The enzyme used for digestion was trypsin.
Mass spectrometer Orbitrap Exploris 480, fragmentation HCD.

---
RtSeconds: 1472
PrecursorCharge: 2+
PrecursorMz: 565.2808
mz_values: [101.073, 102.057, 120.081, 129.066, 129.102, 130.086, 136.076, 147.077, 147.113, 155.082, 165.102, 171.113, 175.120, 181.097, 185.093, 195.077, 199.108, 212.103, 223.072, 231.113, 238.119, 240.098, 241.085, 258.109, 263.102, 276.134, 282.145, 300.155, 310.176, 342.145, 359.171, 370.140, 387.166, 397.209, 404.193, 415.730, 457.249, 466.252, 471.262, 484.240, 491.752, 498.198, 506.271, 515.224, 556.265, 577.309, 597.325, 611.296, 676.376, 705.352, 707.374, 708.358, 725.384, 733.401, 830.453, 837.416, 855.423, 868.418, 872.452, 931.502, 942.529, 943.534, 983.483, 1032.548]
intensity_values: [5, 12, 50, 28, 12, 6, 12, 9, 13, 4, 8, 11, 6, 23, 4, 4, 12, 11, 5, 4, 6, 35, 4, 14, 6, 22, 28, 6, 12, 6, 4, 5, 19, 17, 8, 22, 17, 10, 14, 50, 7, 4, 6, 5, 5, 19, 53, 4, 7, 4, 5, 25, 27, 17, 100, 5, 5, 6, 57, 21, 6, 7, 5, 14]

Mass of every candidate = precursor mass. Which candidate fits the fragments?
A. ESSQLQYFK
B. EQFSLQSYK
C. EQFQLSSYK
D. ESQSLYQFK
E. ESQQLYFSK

Candidate C, EQFQLSSYK. In terms of matched b and y ions, the counts are 2 for A, 6 for B, 8 for C, 2 for D and 2 for E.

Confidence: 99%
Fragment assignments:
147.113	y1
310.176	y2
397.209	y3
484.240	y4
597.325	y5
725.384	y6
872.452	y7
258.109	b2
129.102	y1-H2O
130.086	y1-NH3
707.374	y6-H2O
708.358	y6-NH3
855.423	y7-NH3
983.483	y8-NH3
491.752	y8-H2O++
240.098	b2-H2O
241.085	b2-NH3
387.166	b3-H2O
515.224	b4-H2O
102.057	a1
276.134	internal QF
404.193	internal QFQ
101.073	Imm-Q
120.081	Imm-F
136.076	Imm-Y